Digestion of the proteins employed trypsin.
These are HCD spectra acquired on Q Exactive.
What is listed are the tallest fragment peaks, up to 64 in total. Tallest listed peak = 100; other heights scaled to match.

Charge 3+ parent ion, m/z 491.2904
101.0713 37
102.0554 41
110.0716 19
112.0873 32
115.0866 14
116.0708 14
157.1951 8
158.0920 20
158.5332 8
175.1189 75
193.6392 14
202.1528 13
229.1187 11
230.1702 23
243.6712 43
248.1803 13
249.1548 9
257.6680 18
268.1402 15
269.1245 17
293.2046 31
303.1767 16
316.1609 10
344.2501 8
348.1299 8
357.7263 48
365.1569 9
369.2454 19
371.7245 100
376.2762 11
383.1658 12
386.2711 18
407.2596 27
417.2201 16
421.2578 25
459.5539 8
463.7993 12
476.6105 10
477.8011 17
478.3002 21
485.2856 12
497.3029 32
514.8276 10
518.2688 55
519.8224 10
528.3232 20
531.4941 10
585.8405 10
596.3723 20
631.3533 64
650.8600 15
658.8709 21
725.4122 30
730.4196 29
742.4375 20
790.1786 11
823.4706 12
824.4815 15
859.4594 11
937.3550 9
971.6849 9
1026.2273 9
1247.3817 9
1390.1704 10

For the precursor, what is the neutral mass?
Neutral mass = 3 × (m/z − 1.00728) = 1470.849 Da.

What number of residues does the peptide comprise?
Length: 10 residues.

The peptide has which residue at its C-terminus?
R, that is, arginine.

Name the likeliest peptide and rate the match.
(+229.16)-RQVEVLTNQR 99%

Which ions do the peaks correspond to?
immonium Q (101.0713) | immonium E (102.0554) | immonium R-NH3 (112.0873) | y1-NH3+ (158.0920) | y1+ (175.1189) | b1++ (193.6392) | int(VE) (229.1187) | intact tag (230.1702) | b2-NH3++ (249.1548) | b2++ (257.6680) | y2+ (303.1767) | b4++ (371.7245) | b1+ (386.2711) | y3+ (417.2201) | b5++ (421.2578) | b6++ (477.8011) | precursor-H2O+++ (485.2856) | b2-NH3+ (497.3029) | y4+ (518.2688) | b7++ (528.3232) | b3-NH3+ (596.3723) | y5+ (631.3533) | b4-NH3+ (725.4122) | y6+ (730.4196) | b4+ (742.4375) | b5-NH3+ (824.4815) | y7+ (859.4594)

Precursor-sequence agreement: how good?
That is an error of +1.6 ppm, since the calculated m/z is 491.2896.

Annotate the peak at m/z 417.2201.
m/z 417.2201, ion y3+, the last 3 residues (NQR), charge 1+.